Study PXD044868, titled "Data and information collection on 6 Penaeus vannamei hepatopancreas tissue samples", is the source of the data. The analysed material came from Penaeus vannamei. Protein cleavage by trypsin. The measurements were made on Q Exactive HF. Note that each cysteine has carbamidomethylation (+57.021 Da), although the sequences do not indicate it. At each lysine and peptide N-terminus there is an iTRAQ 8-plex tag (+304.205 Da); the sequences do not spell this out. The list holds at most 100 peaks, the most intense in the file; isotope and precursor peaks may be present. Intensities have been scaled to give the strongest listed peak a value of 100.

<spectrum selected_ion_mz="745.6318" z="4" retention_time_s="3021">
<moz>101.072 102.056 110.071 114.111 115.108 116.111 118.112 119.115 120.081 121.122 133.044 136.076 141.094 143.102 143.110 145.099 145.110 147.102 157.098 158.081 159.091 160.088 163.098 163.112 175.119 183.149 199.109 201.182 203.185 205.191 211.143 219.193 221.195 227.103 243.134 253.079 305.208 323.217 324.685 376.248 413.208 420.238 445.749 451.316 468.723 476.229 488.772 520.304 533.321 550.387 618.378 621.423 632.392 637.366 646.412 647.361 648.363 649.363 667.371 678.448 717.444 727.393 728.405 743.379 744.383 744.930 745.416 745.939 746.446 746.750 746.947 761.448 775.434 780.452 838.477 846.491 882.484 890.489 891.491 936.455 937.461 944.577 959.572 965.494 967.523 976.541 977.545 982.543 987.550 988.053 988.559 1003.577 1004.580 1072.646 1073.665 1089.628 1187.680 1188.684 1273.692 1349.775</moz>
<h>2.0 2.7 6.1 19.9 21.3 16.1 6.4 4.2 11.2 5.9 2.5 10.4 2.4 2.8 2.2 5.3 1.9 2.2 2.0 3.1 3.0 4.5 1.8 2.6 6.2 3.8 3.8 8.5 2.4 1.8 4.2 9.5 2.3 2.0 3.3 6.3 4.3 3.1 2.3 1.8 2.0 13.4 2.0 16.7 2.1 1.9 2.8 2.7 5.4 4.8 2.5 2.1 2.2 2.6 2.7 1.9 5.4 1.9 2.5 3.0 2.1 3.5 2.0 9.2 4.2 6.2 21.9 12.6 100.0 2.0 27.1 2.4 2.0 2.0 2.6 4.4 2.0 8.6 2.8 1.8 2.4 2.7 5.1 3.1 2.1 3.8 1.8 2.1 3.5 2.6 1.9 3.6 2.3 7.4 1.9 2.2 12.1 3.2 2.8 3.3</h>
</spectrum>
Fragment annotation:
y1 +K: 451.316
y2 +V: 550.387
y3 +A: 621.423
y4 +G: 678.448
y5 +C: 838.477
y6 +E: 967.523
b2 +SQ: 520.304
b3 +Q: 648.363
b4 +I: 761.448
b5 +E: 890.489
b6 +I: 1003.577
imm(Q): 101.072
imm(E): 102.056
imm(C(cam)): 133.044
imm(Y): 136.076
tag reporter: 114.111
tag reporter: 115.108
tag reporter: 116.111
tag reporter: 118.112
tag reporter: 119.115
tag reporter: 121.122
b3 isotope: 649.363
b5 isotope: 891.491
b6 isotope: 1004.580
Sequences that fit:
1. SQQIEIIENDDFYLECGAVK, 99%
PTMs: only the fixed ones; Molecular formula: C117[13C]14H207N31[15N]2O43S; Calculated mass: 2978.5157 Da; Precursor mass error: -5.9 ppm; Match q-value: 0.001; Measured neutral mass: 2978.498 Da; Stretches of unproven order: S1-Q2, I7-L14